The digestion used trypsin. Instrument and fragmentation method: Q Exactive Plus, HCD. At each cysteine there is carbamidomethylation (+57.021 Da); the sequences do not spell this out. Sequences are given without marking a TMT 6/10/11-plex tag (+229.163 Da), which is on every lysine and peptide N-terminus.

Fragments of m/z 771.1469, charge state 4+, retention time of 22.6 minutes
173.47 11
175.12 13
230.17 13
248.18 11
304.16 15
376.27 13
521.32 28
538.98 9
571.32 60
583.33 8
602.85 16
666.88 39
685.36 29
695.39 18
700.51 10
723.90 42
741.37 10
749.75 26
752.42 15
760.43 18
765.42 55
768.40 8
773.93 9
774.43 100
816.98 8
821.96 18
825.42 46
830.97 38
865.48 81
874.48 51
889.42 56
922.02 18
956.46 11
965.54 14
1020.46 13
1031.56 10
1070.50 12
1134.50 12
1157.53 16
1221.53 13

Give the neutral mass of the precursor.
The m/z less the proton mass (1.00728), all multiplied by 4, is 3080.558 Da.

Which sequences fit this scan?
- LKPEDYQGGTISISNMGM(ox)NPAVER: confident

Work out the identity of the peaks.
175.12 (y1); 230.17 (cleaved tag); 304.16 (y2); 521.32 (b5(2+)); 571.32 (y5); 602.85 (b6(2+)); 666.88 (b7(2+)); 685.36 (y6); 695.39 (b8(2+)); 700.51 (b2); 723.90 (b9(2+)); 765.42 (b10-H2O(2+)); 768.40 (y7-CH4SO); 774.43 (b10(2+)); 821.96 (b11-H2O(2+)); 825.42 (y8-CH4SO); 830.97 (b11(2+)); 865.48 (b12-H2O(2+)); 874.48 (b12(2+)); 889.42 (y8); 922.02 (b13-H2O(2+)); 956.46 (y9-CH4SO); 965.54 (b14-H2O(2+)); 1020.46 (y9); 1031.56 (b15(2+)); 1070.50 (y10-CH4SO); 1134.50 (y10); 1157.53 (y11-CH4SO); 1221.53 (y11)

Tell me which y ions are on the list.
y1, y2, y5, y6, y8, y9, y10 and y11.